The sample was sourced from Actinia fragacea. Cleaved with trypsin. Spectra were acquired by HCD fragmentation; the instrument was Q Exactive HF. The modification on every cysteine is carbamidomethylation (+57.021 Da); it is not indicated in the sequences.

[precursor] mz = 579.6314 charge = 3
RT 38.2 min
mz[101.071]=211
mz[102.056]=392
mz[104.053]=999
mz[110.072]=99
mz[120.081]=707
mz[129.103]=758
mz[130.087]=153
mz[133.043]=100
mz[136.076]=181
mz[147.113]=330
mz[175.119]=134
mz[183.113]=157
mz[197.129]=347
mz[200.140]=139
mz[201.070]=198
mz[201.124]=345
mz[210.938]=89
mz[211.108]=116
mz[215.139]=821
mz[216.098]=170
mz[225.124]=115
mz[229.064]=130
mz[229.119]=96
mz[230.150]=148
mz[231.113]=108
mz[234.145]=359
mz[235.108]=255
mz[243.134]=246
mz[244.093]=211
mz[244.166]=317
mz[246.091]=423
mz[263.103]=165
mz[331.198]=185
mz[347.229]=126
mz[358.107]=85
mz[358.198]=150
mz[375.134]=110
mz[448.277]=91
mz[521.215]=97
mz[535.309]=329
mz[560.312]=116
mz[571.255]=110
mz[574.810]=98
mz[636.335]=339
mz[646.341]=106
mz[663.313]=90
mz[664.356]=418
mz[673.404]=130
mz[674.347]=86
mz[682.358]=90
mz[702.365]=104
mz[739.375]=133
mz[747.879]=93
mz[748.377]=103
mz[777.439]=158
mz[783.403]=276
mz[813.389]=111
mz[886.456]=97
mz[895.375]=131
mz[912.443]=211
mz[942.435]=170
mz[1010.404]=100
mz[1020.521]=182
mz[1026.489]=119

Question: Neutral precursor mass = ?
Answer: The value is 1735.872 Da, the product of (m/z − 1.00728) and 3.

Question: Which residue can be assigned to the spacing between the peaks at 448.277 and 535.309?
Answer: With a residue mass of 87.032, serine (S) matches the gap of 87.032.

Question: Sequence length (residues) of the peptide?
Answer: It has 15 residues.

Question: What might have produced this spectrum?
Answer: ELMNTKNELESTLSK
Confidence: secure

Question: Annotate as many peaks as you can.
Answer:
- a1, 102.056
- imm. M, 104.053
- y1-H2O, 129.103
- y1-NH3, 130.087
- y1, 147.113
- int(LS-H2O), 183.113
- int(LS), 201.124
- a2, 215.139
- int(NT), 216.098
- b2-H2O, 225.124
- int(TK), 230.150
- y2, 234.145
- b2, 243.134
- int(NE), 244.093
- int(MN), 246.091
- y3, 347.229
- y4, 448.277
- y5, 535.309
- b5-H2O, 571.255
- y10++, 574.810
- y6-H2O, 646.341
- y6, 664.356
- y12++, 682.358
- y13++, 747.879
- y13++ M+1, 748.377
- y7, 777.439
- b7-H2O, 813.389
- b8-H2O, 942.435
- y9, 1020.521

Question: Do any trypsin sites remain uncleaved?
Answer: Number missed: 1, directly after K6.

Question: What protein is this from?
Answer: Major antigen-like (LOC116302485, A0A6P8ILG1, Actinia tenebrosa), residues 1173 to 1187.